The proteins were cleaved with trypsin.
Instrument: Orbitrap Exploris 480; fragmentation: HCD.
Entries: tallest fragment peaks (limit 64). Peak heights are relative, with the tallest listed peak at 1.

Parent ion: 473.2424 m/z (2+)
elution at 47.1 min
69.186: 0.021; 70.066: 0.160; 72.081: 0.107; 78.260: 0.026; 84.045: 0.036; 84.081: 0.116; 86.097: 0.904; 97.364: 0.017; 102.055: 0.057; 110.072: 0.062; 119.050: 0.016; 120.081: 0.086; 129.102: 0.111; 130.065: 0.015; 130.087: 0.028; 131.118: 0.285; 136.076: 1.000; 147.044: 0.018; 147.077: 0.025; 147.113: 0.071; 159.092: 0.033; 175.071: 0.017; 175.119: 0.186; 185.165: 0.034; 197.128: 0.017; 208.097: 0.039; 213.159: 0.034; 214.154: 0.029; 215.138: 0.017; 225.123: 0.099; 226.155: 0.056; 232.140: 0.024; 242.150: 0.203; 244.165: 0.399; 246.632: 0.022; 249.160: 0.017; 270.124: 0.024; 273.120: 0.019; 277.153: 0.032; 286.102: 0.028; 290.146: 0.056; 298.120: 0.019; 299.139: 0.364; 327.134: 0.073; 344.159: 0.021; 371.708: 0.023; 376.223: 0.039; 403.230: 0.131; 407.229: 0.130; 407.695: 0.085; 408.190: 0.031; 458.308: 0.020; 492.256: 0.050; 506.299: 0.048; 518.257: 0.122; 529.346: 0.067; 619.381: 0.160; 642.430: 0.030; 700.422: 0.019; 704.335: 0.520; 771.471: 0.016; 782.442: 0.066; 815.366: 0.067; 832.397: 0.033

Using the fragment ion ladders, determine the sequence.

The precursor is at m/z 473.2424, its charge is 2+, and its neutral mass is 944.470 Da.

y series, reading in from the C-terminus, initial value water plus a proton (19.018):
y1 175.119: +156.101 = R
y2 290.146: +115.027 = D
y3 403.230: +113.084 = L/I
y4 518.257: +115.027 = D
y5 704.335: +186.078 = W
y6 832.397: +128.062 = Q
How far from the last y ion to MH+? 113.08 = L/I

Match = LQWDIDR, mass (calc.) = 944.472 Da. These steps cannot tell L from I.

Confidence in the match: 0.99
Peak annotations: [(86.097, "L/I immonium"), (704.335, "y5"), (242.150, "b2"), (175.119, "y1"), (403.230, "y3"), (518.257, "y4"), (225.123, "b2-NH3"), (407.695, "y6-H2O++"), (815.366, "y6-NH3"), (290.146, "y2"), (84.045, "Q-NH3 immonium"), (832.397, "y6"), (159.092, "W immonium"), (408.190, "y6-NH3++"), (214.154, "a2"), (344.159, "y5-NH3++"), (273.120, "y2-NH3")]